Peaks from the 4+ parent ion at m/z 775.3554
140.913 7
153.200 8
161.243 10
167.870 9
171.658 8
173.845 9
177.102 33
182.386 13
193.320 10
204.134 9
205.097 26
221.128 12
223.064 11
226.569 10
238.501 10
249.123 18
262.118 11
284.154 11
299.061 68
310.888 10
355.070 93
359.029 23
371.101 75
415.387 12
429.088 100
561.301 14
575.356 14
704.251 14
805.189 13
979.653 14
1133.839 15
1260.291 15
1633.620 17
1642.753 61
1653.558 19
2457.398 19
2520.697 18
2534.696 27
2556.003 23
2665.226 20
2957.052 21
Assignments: {"221.128": "y3(2+)", "1642.753": "y12", "2665.226": "y21"}
Call: NTM[+15.9949]AYIGFVEEKGALYC[+57.0215]ELC[+57.0215]YEKFF
Certainty: 60%
Observed mass: 3097.392 Da

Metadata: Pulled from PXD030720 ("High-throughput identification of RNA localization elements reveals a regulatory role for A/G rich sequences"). Derived from Mus musculus. Sample details: material: RNA pull-down eluate from differentiated neuronal cell lysate; extract: desthiobiotinylated RNA affinity purification. Digestion of the proteins employed trypsin. Mass spectrometer: Q Exactive HF. The software merged each recognised isotope cluster into one peak at charge 1.